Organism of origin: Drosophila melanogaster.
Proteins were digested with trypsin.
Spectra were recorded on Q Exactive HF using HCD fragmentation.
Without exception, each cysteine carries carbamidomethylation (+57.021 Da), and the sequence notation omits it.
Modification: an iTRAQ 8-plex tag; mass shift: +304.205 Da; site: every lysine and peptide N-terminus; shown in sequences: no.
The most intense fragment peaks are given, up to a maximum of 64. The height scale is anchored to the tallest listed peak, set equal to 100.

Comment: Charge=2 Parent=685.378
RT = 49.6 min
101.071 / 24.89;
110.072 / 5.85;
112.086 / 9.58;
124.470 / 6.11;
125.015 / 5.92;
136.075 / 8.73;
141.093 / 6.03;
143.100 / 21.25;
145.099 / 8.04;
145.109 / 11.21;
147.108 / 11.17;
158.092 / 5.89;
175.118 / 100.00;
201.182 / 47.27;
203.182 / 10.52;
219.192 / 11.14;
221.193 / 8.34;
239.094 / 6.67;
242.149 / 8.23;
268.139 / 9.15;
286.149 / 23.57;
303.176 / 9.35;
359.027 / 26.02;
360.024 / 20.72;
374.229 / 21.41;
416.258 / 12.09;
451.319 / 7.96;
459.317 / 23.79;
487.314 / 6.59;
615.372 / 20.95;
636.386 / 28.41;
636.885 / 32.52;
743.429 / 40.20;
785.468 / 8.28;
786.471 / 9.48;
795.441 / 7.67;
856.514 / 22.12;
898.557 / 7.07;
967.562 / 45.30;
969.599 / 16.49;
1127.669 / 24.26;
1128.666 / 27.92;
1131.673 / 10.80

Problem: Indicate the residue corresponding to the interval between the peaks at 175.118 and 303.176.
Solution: Subtraction gives 128.058, which matches the residue mass of glutamine (Q) (128.059).

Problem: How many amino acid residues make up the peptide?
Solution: Residues: 8.

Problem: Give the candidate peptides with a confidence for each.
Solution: S[Phospho]LQQILQR [99%]

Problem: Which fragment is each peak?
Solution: 175.118 is y1, 303.176 is y2, 416.258 is y3, 785.468 is y6, 898.557 is y7, 158.092 is y1-NH3, 286.149 is y2-NH3, 487.314 is b2-H3PO4, 615.372 is b3-H3PO4, 743.429 is b4-H3PO4, 856.514 is b5-H3PO4, 969.599 is b6-H3PO4, 636.386 is prec-H3PO4++, 101.071 is immonium Q, 112.086 is immonium R-NH3, 636.885 is prec-H3PO4++ isotope

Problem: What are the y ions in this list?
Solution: y1, y2, y3, y6 and y7.

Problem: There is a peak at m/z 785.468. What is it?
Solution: Ion y6 is the peak at m/z 785.468: the last 6 residues (QQILQR), charge 1+.

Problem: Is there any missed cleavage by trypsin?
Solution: None.

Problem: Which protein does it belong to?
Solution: Uncharacterized protein, isoform B (NEST:bs23f04, M9PBM5), residues 643 to 650; it is shared, with other genes numbering 1.